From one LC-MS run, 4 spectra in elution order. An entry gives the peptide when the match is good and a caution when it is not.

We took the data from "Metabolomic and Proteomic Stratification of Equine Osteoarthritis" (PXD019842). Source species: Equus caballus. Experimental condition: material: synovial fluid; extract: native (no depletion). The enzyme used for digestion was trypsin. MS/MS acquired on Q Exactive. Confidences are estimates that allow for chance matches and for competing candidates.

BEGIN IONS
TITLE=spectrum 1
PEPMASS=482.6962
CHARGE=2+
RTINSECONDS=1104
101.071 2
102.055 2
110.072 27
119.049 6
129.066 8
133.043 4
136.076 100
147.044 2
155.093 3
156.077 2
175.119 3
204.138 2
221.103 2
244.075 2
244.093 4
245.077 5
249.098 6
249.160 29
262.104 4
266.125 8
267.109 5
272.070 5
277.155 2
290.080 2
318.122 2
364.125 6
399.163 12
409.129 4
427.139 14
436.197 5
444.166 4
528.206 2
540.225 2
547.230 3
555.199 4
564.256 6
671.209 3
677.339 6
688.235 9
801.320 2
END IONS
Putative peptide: YIC(cam)EHQD
Confidence: high
Peptide ends: one end was not made by the enzyme
Fragment matches: 262.104 (y2), 399.163 (y3), 528.206 (y4), 688.235 (y5), 801.320 (y6), 277.155 (b2), 244.093 (y2-H2O), 245.077 (y2-NH3), 671.209 (y5-NH3), 249.160 (a2), 249.098 (EH-H2O internal), 266.125 (HQ internal), 267.109 (EH internal), 272.070 (C(cam)E-H2O internal), 290.080 (C(cam)E internal), 409.129 (C(cam)EH-H2O internal), 427.139 (C(cam)EH internal), 540.225 (IC(cam)EH internal), 555.199 (C(cam)EHQ internal), 101.071 (Q immonium), 102.055 (E immonium), 110.072 (H immonium), 133.043 (C(cam) immonium), 136.076 (Y immonium)

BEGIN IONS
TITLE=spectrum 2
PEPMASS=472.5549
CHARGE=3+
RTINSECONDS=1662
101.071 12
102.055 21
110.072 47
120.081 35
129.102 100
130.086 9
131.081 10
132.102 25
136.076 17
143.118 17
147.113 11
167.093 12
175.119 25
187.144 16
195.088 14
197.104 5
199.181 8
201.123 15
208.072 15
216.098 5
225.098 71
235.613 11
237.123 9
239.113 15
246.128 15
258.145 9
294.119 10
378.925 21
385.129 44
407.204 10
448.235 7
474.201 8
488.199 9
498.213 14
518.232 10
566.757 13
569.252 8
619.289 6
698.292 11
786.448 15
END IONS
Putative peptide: SHC(cam)IAEVKEDDL
Confidence: high
Peptide ends: one end was not made by the enzyme
Fragment matches: 132.102 (y1), 619.289 (y5), 225.098 (b2), 385.129 (b3), 498.213 (b4), 569.252 (b5), 698.292 (b6), 197.104 (a2), 474.201 (C(cam)IAE internal), 488.199 (KEDD internal), 102.055 (E immonium), 110.072 (H immonium)

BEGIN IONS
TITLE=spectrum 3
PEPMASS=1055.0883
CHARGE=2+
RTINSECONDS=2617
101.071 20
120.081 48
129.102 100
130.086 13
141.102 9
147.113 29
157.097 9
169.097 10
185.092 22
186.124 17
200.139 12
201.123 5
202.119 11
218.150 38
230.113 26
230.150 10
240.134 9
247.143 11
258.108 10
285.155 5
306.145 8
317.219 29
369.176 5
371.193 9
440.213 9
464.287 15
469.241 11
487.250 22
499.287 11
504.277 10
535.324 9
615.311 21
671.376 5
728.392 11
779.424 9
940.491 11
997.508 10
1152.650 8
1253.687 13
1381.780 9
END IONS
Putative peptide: (cam)-ATKEQLKTVLGNFSAFVAK
Confidence: medium
Fragment matches: 147.113 (y1), 218.150 (y2), 317.219 (y3), 464.287 (y4), 535.324 (y5), 940.491 (y9), 1152.650 (y11), 1253.687 (y12), 1381.780 (y13), 230.113 (b2), 487.250 (b4), 615.311 (b5), 728.392 (b6), 129.102 (y1-H2O), 130.086 (y1-NH3), 200.139 (y2-H2O), 201.123 (y2-NH3), 469.241 (b4-H2O), 779.424 (b14-NH3++), 101.071 (a1), 202.119 (a2), 230.150 (TK internal), 247.143 (FV internal), 258.108 (EQ internal), 285.155 (LGN internal), 306.145 (FSA internal), 371.193 (EQL internal), 499.287 (KEQL internal), 120.081 (F immonium)

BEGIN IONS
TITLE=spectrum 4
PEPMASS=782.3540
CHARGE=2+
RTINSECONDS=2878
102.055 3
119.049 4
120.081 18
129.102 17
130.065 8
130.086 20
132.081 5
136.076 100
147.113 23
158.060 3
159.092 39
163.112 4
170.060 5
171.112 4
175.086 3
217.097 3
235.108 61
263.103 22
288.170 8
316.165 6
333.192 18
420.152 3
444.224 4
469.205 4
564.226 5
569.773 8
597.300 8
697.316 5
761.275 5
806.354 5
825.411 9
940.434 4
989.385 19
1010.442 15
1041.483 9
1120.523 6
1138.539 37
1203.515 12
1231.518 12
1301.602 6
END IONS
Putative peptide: DFYPTDIDIEWK plus a sodium ion in place of a proton (+21.982 Da), site not determined
Confidence: fairly high
Fragment matches: 147.113 (y1), 333.192 (y2), 597.300 (y4), 825.411 (y6), 940.434 (y7), 1041.483 (y8), 1138.539 (y9), 569.773 (y9++), 1301.602 (y10), 263.103 (b2), 1231.518 (b10), 129.102 (y1-H2O), 130.086 (y1-NH3), 316.165 (y2-NH3), 1120.523 (y9-H2O), 235.108 (a2), 1203.515 (a10), 120.081 (F immonium), 136.076 (Y immonium), 159.092 (W immonium)